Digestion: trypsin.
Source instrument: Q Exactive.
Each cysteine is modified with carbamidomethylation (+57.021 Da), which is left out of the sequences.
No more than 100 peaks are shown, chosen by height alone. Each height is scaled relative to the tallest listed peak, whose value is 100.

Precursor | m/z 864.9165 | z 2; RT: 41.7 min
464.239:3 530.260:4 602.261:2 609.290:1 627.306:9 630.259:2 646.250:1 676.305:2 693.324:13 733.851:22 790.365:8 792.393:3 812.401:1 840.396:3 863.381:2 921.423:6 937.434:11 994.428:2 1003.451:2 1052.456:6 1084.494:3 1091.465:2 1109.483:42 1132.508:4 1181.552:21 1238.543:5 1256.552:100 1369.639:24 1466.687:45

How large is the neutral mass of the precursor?
1727.818 Da, from (m/z − 1.00728) × 2.

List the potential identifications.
{"YVPLFGDFYYETSK": "99%"}

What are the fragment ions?
* 464.24 = y4+
* 530.26 = int PLFGD
* 609.29 = y5-H2O+
* 627.31 = y5+
* 733.85 = y12++
* 790.37 = y6+
* 792.39 = b7+
* 937.43 = y7+
* 1052.46 = y8+
* 1091.47 = y9-H2O+
* 1109.48 = y9+
* 1238.54 = y10-H2O+
* 1256.55 = y10+
* 1369.64 = y11+
* 1466.69 = y12+
Likely interfering peptide: YVGGIEEDMVDGFPYEVPEEYR/3 at m/z 865.06, with y5+ 693.32, b8+ 863.38, b9+ 994.43, y8+ 1084.49, y9+ 1181.55